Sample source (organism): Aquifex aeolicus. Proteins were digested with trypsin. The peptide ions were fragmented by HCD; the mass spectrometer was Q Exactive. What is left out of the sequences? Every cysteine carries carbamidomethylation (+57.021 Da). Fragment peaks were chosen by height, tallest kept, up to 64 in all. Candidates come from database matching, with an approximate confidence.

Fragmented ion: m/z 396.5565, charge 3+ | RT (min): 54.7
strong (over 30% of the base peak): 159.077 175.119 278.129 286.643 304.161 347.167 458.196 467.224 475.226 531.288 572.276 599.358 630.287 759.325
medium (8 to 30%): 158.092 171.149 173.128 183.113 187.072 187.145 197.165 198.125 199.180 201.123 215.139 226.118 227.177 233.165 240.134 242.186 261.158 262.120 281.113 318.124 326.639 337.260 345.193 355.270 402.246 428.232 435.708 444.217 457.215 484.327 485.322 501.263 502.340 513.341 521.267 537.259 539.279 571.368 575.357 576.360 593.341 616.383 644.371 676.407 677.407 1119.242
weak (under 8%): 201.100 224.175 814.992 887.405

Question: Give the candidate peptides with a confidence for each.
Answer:
#1 KLIFNPQGDR (99%)

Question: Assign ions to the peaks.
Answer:
* 286.64 = y5^2+
* 347.17 = y3
* 175.12 = y1
* 475.23 = y4
* 572.28 = y5
* 458.20 = y4-NH3
* 599.36 = b5-NH3
* 278.13 = y5-NH3^2+
* 355.27 = b3
* 502.34 = b4
* 242.19 = b2
* 233.17 = int(IF-CO)
* 158.09 = y1-NH3
* 616.38 = b5
* 199.18 = int(LI-CO)
* 337.26 = b3-H2O
* 226.12 = int(PQ)
* 198.13 = int(PQ-CO)
* 457.22 = y4-H2O
* 261.16 = int(IF)
* 227.18 = int(LI)
* 484.33 = b4-H2O
* 262.12 = int(FN)
* 224.18 = b2-H2O

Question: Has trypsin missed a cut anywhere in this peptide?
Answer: Cleavage was missed after K1, for a total of 1.

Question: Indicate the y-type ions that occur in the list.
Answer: y1, y3, y4 and y5.